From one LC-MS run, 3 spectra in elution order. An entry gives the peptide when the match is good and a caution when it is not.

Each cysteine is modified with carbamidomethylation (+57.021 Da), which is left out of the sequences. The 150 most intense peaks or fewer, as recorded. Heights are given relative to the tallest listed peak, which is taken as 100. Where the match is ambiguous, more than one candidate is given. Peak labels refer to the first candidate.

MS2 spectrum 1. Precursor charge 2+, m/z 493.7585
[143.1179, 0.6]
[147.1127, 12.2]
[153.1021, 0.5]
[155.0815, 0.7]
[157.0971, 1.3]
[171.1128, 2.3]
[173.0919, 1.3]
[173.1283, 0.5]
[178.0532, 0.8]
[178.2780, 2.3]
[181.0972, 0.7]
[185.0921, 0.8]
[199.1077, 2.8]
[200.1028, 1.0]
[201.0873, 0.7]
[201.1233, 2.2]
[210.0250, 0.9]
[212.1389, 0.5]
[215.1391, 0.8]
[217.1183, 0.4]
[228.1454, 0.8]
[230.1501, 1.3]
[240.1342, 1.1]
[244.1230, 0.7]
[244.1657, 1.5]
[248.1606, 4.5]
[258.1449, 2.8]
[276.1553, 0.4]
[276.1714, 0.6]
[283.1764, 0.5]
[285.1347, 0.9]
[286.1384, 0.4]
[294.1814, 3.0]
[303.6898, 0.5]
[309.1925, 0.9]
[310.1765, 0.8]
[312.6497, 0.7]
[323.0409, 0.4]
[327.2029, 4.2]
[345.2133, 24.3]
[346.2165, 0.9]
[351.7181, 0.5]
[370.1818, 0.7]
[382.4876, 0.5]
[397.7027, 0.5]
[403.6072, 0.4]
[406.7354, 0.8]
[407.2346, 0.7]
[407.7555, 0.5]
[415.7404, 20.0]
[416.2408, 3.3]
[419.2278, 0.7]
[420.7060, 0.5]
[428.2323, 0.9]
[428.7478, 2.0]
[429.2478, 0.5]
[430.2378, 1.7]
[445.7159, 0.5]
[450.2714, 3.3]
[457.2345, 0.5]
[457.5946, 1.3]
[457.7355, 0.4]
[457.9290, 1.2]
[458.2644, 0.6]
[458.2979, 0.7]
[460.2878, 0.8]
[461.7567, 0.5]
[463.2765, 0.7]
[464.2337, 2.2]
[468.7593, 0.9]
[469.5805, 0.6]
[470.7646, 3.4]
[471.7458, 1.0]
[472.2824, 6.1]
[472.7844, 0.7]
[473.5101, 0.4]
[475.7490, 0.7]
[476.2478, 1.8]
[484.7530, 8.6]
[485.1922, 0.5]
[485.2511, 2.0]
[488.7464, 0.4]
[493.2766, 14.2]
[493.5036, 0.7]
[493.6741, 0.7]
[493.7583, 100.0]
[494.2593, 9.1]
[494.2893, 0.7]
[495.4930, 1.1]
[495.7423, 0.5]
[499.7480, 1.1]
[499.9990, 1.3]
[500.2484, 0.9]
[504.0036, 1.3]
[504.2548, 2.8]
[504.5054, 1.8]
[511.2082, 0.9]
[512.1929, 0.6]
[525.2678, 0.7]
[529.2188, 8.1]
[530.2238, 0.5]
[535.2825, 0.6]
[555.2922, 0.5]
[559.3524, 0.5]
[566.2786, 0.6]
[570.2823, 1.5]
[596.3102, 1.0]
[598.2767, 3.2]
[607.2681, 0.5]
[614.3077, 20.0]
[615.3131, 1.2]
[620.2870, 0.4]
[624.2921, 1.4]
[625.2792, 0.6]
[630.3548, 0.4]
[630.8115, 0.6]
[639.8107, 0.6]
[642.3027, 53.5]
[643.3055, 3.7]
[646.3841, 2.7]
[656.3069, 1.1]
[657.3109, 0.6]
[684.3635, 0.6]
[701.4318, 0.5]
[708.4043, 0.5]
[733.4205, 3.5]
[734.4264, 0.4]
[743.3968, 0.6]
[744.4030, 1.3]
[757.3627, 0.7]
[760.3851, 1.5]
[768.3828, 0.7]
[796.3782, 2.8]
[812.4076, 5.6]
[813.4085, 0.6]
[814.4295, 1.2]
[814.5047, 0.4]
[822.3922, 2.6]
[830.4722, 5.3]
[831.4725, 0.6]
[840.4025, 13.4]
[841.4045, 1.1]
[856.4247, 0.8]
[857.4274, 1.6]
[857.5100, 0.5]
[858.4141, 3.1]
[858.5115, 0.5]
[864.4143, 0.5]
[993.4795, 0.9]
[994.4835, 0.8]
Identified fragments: none made
Best match: none found
Precursor neutral mass: 985.502 Da

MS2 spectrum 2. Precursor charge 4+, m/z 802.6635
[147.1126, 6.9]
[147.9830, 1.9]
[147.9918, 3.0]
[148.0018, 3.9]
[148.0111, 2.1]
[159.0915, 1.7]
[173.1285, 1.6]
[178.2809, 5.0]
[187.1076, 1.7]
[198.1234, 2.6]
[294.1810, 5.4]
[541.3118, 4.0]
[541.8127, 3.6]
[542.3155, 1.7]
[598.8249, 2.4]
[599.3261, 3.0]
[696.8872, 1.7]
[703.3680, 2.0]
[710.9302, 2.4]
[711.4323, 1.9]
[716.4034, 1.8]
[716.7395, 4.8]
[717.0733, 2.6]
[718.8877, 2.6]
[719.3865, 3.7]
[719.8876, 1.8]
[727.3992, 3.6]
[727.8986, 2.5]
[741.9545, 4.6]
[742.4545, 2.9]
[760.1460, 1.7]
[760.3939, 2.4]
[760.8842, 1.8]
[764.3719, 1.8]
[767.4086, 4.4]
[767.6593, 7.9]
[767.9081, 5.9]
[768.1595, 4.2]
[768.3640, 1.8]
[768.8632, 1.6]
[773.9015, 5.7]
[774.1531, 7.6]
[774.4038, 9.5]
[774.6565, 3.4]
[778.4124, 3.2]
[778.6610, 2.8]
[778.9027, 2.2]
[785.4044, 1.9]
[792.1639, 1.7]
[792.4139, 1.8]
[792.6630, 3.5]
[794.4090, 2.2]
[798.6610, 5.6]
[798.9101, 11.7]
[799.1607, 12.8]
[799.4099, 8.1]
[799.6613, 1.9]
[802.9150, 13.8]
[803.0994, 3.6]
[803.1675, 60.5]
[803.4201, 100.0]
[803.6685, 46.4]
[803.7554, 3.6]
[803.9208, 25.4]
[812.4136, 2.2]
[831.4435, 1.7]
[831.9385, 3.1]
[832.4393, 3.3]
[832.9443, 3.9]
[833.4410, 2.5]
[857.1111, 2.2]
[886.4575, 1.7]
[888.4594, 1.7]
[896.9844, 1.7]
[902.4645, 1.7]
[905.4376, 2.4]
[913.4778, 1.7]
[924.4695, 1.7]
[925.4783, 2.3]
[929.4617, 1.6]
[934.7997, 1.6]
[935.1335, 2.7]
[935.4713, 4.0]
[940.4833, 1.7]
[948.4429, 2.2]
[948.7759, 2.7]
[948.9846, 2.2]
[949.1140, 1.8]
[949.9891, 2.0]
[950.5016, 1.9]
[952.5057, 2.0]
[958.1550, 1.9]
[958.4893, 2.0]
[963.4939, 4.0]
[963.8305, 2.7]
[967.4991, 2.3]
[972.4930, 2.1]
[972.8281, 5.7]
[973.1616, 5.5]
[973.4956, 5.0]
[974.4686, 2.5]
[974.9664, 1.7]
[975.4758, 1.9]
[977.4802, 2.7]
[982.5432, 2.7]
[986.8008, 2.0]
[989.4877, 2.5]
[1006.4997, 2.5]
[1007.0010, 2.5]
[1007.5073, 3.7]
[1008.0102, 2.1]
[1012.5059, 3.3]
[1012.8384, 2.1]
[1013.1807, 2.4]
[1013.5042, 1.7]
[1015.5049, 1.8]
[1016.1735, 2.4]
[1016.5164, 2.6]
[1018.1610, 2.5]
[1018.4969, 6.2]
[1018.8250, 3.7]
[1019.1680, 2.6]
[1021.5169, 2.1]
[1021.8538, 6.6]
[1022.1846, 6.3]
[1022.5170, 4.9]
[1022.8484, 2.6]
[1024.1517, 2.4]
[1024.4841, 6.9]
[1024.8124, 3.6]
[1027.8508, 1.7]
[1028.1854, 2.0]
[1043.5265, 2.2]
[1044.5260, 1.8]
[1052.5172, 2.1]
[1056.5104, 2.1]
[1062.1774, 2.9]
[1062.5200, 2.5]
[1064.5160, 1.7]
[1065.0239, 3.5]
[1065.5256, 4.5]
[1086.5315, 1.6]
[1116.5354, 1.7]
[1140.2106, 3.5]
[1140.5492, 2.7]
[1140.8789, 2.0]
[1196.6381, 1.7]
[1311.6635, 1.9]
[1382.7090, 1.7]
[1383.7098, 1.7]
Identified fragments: none made
Best match: no confident match
Precursor neutral mass: 3206.625 Da

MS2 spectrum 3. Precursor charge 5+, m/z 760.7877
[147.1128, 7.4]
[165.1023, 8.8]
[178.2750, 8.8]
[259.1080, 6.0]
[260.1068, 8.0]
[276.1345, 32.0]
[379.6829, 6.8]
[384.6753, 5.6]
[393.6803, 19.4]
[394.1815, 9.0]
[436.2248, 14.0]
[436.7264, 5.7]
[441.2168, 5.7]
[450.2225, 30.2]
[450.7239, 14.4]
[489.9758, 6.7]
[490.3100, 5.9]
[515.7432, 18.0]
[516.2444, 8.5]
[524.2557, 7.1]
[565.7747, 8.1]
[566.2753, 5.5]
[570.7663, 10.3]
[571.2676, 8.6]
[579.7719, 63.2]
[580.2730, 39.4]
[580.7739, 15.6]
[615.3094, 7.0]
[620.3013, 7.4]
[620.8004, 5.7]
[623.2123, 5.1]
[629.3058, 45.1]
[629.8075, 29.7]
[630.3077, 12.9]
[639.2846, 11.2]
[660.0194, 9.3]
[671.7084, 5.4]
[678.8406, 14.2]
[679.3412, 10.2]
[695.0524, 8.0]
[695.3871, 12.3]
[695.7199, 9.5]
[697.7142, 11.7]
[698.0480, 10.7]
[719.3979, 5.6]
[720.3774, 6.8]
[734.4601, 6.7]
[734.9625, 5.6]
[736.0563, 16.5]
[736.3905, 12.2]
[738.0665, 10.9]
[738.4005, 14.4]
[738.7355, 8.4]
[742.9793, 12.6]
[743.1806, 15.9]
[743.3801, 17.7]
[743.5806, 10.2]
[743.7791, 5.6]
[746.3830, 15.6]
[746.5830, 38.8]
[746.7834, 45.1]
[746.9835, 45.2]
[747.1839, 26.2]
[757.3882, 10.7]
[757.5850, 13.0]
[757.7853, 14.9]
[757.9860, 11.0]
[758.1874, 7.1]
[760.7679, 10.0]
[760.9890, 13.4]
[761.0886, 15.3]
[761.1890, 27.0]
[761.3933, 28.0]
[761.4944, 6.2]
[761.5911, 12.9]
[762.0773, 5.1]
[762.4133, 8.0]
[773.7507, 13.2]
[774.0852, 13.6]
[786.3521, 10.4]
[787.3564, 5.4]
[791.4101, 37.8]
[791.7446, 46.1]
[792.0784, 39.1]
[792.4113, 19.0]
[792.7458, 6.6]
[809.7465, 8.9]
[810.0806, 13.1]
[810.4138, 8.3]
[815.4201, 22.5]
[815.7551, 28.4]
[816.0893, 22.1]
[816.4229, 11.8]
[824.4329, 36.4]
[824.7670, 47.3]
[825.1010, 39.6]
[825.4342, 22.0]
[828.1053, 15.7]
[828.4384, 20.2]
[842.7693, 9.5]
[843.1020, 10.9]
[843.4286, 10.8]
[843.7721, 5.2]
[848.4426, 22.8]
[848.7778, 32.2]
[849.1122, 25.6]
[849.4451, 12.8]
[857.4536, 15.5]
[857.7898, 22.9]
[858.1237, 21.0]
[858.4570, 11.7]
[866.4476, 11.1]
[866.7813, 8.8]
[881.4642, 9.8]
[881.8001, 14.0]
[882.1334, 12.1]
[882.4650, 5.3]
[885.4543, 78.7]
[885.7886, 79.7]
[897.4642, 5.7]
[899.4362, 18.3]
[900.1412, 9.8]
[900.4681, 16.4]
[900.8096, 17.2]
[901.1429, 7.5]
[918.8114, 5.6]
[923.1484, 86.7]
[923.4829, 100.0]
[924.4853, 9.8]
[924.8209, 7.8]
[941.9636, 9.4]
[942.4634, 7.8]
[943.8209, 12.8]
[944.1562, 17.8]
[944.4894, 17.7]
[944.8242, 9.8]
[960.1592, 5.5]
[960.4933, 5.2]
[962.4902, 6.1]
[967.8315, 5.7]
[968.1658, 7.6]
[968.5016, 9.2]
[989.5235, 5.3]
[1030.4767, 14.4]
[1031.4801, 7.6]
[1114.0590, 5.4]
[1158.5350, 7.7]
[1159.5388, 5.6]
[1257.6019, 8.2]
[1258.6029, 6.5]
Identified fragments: none made
Best match: not identified
Precursor neutral mass: 3798.902 Da

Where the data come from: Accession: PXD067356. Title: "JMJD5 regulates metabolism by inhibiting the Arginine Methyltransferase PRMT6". Organisms in this study: Homo sapiens and Mus musculus. The study asks how the dioxygenase JMJD5 acts on its targets and identifies arginine hydroxylation of ISY1, which then inhibits PRMT6. These runs analyse ISY1 in the presence of wild-type or catalytically dead JMJD5, in triplicate, presumably to detect the JMJD5-dependent hydroxylation. Sample details: genotype: JMJD5 catalytically dead mutant. Protease used: trypsin. The measurements used Orbitrap Fusion Lumos as the mass spectrometer and HCD for fragmentation.